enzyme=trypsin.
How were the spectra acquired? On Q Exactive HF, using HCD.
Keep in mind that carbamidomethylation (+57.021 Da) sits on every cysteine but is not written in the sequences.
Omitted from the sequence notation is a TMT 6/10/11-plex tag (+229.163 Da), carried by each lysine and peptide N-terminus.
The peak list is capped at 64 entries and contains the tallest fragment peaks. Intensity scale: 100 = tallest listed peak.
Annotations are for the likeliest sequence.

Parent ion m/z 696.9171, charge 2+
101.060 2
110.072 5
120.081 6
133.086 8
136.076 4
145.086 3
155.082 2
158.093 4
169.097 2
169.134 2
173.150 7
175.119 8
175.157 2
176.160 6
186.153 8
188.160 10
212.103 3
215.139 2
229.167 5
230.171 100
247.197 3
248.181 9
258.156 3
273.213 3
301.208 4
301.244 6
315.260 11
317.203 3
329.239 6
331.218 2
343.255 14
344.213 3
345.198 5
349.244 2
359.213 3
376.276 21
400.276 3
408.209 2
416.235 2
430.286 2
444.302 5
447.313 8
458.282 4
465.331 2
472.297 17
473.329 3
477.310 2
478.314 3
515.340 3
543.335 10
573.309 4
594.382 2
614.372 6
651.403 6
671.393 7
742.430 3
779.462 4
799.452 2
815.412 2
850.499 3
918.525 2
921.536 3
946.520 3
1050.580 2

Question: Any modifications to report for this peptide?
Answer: No, none.

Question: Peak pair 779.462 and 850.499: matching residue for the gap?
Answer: That is a gap of 71.037, so it matches alanine (A) (residue mass 71.037).

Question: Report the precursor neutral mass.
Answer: First m/z − 1.00728, then × 2: 1391.820 Da.

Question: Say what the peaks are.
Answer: 376.276 is y1; 447.313 is y2; 594.382 is y3; 651.403 is y4; 779.462 is y6; 850.499 is y7; 921.536 is y8; 1050.580 is y9; 343.255 is b1; 472.297 is b2; 543.335 is b3; 614.372 is b4; 671.393 is b5; 742.430 is b6; 799.452 is b7; 946.520 is b8; 430.286 is y2-NH3; 315.260 is a1; 444.302 is a2; 515.340 is a3; 918.525 is a8; 120.081 is Imm-F; 230.171 is intact tag

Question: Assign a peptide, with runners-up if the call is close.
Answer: LEAAGAGFAK - very high

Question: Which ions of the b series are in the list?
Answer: b1, b2, b3, b4, b5, b6, b7 and b8.